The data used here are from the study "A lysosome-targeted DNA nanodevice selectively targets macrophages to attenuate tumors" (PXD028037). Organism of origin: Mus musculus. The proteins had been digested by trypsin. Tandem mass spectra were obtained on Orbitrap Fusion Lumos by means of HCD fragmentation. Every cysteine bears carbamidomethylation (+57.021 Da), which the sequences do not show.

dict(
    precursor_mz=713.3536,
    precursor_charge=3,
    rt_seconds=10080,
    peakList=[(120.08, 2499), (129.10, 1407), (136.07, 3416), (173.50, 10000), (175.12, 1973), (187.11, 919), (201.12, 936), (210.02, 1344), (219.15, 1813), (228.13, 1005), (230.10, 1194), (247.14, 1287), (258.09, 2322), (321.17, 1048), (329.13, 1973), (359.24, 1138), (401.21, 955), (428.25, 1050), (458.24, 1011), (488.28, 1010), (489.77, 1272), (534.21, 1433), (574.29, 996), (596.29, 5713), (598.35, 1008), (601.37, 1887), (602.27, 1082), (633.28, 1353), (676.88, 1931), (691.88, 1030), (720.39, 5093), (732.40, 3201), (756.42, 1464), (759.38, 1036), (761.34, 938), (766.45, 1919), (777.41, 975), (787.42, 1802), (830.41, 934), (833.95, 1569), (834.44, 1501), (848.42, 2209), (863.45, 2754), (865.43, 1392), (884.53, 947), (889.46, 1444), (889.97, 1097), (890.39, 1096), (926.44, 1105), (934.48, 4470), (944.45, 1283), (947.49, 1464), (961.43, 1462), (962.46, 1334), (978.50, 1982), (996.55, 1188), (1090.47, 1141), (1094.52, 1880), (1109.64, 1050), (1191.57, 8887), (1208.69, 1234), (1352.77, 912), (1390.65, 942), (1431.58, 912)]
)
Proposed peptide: VFVGATDSAVPCAMMLELAR, 0.99
Modified residues: only the fixed ones
Elemental formula: C92H152N24O28S3
Theoretical neutral mass: 2137.0370 Da
Precursor error: +0.9 ppm
Intensity explained: 40%
Cleavages seen: 11 of 19
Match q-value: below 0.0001
Measured neutral mass: 2137.039 Da
Assignments: [(120.08, "Imm-F"), (175.12, "y1"), (219.15, "a2"), (228.13, "internal VGA"), (247.14, "b2"), (329.13, "internal PCA"), (359.24, "y3"), (488.28, "y4"), (596.29, "y10 2+"), (601.37, "y5"), (732.40, "y6"), (759.38, "b8-H2O"), (830.41, "b9-H2O"), (848.42, "b9"), (863.45, "y7"), (934.48, "y8"), (947.49, "b10"), (1094.52, "y9"), (1191.57, "y10")]